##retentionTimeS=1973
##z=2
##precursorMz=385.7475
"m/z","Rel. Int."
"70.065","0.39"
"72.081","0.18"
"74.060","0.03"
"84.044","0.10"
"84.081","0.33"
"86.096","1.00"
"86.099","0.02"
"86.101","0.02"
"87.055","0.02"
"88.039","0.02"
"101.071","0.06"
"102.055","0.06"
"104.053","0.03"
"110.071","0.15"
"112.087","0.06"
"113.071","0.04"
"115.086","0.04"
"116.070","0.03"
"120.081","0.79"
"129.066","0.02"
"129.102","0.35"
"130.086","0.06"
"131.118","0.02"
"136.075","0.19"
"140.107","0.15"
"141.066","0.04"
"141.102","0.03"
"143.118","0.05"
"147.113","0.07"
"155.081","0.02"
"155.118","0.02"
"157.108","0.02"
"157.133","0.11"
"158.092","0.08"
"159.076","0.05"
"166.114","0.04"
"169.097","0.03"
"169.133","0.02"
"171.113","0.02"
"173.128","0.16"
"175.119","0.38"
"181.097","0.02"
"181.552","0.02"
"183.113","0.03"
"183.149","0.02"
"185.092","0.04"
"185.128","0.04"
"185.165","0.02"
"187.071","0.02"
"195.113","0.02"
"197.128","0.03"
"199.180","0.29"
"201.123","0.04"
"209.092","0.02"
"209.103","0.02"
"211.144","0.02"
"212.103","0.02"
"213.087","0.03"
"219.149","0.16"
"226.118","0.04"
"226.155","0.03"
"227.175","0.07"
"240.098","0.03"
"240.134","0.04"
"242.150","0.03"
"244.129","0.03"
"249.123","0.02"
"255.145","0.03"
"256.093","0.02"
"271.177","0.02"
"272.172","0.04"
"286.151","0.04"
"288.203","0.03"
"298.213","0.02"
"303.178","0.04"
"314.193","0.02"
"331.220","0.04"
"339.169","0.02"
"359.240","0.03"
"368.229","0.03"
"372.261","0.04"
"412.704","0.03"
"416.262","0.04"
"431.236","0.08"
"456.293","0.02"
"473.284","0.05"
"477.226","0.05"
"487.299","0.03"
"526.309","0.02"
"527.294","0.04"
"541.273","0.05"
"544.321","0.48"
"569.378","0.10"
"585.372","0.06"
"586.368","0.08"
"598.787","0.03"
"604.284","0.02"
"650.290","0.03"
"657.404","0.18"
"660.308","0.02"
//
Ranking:
* LIANAIR	0.90
Modified residues: none
Elemental formula: C34H63N11O9
Monoisotopic mass: 769.4810 Da
Mass error: -0.7 ppm
Intensity explained: 33%
Backbone bonds with an ion: 6 of 6
Measured neutral mass: 769.480 Da
Residues the ladder does not order: none
Peak annotations: 175.12 [y1], 288.20 [y2], 359.24 [y3], 473.28 [y4], 544.32 [y5], 657.40 [y6], 227.18 [b2], 298.21 [b3], 157.11 [y1-H2O], 158.09 [y1-NH3], 271.18 [y2-NH3], 527.29 [y5-NH3], 199.18 [a2], 86.10 [L/I immonium], 87.06 [N immonium], 112.09 [R-NH3 immonium]

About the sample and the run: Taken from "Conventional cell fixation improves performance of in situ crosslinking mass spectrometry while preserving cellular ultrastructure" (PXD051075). Organisms in this study: Escherichia coli and Homo sapiens. The proteins had been digested by trypsin. Fragmentation was carried out by HCD, with Orbitrap Eclipse as the instrument.